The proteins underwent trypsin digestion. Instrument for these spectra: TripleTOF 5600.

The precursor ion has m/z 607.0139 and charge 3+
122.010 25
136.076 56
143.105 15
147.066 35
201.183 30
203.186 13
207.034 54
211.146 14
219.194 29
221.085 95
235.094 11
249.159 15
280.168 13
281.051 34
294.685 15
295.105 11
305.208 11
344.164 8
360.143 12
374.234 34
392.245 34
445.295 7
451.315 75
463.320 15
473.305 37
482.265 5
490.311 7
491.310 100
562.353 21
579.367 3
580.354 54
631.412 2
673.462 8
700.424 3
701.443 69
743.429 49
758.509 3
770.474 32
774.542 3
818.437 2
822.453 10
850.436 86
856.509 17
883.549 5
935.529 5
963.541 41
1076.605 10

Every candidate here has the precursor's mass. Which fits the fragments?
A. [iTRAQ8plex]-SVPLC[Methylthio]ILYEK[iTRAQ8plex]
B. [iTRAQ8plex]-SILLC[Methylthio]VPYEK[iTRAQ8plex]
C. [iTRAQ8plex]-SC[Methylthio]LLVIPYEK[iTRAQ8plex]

(A)
How many b and y ions match? 10 for A, 5 for B and 5 for C.

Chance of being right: 0.99
Peak labels: 136.076 is Imm-Y, 305.208 is tag ion, 392.245 is b1, 451.315 is y1, 463.320 is a2, 473.305 is b2-H2O, 491.310 is b2, 562.353 is y2-H2O, 580.354 is y2, 701.443 is b4, 743.429 is y3, 850.436 is b5, 856.509 is y4, 935.529 is a6, 963.541 is b6, 1076.605 is b7